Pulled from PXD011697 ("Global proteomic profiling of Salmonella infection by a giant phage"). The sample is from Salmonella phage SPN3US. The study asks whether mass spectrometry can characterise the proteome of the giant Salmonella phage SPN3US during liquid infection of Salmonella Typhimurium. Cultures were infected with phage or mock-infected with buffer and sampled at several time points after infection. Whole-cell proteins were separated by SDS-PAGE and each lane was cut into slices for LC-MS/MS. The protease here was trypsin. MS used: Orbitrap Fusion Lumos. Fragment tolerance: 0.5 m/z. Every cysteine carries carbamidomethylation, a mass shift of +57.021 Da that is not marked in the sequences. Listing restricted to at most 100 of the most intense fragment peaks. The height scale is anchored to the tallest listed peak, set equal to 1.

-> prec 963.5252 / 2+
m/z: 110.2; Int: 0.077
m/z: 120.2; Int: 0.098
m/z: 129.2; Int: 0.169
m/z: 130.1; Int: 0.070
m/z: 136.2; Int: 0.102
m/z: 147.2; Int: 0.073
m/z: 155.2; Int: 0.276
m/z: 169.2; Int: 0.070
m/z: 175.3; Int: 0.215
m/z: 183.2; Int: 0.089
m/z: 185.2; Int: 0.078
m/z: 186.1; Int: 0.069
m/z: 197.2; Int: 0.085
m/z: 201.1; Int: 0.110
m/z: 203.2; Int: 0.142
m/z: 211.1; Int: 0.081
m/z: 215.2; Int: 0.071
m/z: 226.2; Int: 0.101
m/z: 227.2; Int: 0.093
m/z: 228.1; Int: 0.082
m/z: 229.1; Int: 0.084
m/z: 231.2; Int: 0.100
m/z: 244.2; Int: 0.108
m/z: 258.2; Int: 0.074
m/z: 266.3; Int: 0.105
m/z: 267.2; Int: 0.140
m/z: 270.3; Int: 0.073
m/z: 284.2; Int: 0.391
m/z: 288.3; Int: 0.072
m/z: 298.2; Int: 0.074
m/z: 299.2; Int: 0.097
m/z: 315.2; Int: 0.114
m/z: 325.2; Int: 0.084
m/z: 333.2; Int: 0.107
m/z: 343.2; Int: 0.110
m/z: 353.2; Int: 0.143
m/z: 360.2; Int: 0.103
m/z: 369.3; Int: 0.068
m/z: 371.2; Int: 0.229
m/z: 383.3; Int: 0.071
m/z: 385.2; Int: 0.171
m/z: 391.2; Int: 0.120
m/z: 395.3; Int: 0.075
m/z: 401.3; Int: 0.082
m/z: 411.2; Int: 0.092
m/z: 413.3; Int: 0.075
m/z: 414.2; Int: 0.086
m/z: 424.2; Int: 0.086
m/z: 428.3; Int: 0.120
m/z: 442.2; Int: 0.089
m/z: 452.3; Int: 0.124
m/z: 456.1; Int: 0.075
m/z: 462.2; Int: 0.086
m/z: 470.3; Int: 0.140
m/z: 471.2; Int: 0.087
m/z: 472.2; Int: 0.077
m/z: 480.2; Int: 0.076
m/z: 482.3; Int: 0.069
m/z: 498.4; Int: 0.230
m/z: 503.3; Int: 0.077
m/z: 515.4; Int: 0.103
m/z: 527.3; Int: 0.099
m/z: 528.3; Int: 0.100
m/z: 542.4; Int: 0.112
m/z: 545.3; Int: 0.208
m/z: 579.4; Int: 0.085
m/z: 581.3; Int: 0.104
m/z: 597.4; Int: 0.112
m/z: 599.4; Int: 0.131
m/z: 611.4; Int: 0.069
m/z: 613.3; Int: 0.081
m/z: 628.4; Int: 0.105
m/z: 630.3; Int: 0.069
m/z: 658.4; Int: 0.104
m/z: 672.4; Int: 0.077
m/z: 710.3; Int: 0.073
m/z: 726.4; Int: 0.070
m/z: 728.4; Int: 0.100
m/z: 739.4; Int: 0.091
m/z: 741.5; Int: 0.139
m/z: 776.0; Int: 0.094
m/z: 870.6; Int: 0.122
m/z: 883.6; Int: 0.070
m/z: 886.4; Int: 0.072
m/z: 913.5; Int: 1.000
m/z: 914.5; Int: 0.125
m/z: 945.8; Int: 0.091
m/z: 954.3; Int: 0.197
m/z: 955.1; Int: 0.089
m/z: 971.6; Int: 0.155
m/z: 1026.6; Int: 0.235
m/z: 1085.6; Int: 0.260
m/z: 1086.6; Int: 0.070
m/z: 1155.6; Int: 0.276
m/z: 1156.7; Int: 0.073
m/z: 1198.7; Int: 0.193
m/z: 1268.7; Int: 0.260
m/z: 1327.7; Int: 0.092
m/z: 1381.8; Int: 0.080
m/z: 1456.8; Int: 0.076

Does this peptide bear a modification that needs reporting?
Negative.

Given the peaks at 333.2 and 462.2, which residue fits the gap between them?
Observed 129.0, residue mass 129.0, matched to glutamate (E).

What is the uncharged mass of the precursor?
The expression (m/z − 1.00728) × 2 evaluates to 1925.036 Da.

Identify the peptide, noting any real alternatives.
MVENALLEIPAGLIEASR (99%)

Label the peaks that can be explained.
y3 +ASR at 333.2; y4 +E at 462.2; y9 at 913.5; y10 +I at 1026.6; y11 +E at 1155.6; y12 +L at 1268.7; y13 +L at 1381.8; b2 +MV at 231.2; b3 +E at 360.2; b5 +NA at 545.3; b6 +L at 658.4; y3-H2O at 315.2; y7-NH3 at 728.4; b4-H2O at 456.1; b5-H2O at 527.3; b5-NH3 at 528.3; a2 at 203.2; a6 at 630.3; y9+i at 914.5; y11+i at 1156.7

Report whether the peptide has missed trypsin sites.
None were missed.